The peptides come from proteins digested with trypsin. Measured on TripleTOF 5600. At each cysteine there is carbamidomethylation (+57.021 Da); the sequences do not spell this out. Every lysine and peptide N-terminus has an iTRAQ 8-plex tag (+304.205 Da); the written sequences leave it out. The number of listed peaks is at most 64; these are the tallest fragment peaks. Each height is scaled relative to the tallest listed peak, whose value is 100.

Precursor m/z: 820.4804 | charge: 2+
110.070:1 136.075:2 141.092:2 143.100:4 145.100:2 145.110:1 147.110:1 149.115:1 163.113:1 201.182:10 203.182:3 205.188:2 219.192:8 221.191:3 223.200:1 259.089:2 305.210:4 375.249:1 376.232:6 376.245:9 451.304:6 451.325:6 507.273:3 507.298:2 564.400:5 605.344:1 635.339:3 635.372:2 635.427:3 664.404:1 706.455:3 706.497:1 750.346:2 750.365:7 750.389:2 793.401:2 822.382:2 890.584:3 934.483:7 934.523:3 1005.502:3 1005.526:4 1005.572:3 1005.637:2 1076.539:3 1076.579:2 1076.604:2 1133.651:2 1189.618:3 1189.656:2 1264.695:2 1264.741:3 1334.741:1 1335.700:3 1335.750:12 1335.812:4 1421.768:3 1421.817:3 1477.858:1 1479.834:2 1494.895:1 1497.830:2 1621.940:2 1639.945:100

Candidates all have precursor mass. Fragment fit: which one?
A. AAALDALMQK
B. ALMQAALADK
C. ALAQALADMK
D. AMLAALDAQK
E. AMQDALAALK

E
Matched b and y fragment ions: 4 for A, 4 for B, 4 for C, 5 for D and 13 for E.

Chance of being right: 0.99
Assigned peaks:
- 305.210: intact tag
- 376.245: b1+
- 451.325: y1+
- 507.298: b2+
- 564.400: y2+
- 635.339: b3+
- 750.365: b4+
- 890.584: y6+
- 934.483: b6+
- 1005.526: b7+
- 1005.637: y7+
- 1076.579: b8+
- 1189.656: b9+
- 1264.741: y9+